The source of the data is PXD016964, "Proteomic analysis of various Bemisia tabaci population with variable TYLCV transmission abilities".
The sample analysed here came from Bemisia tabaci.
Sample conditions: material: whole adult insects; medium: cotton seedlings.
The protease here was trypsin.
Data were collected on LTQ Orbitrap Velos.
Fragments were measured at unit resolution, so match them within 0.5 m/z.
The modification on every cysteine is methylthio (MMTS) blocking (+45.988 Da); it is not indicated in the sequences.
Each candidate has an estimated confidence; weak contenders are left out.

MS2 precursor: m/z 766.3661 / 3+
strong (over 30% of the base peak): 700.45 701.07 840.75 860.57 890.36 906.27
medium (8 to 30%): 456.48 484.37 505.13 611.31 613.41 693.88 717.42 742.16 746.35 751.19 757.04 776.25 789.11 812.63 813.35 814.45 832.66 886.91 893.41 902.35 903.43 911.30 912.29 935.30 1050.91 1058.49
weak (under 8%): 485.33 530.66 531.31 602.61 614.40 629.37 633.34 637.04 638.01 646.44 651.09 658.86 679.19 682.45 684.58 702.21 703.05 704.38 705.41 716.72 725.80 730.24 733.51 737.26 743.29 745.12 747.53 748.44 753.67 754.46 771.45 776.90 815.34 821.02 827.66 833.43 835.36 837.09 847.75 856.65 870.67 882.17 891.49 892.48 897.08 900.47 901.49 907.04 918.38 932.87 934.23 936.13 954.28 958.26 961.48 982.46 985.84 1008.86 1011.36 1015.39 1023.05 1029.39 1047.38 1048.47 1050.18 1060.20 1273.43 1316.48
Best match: YVAGSVQGQAGDASLFIQN[+0.9840]HAY
Probability correct: 0.85
Other candidates: YVAGSVQGQAGDASLFIQ[+0.9840]NHAY [0.10]
PTMs: deamidation on N19; Calculated mass: 2296.0760 Da; Mass error: +0.2 ppm; Intensity explained: 21%; From protein: Fructose-bisphosphate aldolase (BEMITA_LOCUS3829, A0A9P0A1T8); Residues: 343-364; Stretches of unproven order: Y1-V6, G8-Q9, G11-L15, N19-Y22
Annotation under the best match:
y4: 505.13
y5: 633.34
b15-H2O++: 693.88
b7: 705.41
y6: 746.35
y6 M+1: 747.53
b16++: 776.25
y16++: 860.57
b9: 890.36
b9 M+1: 891.49
y7: 893.41
b10: 961.48
b21++ or y21-H2O++: 1058.49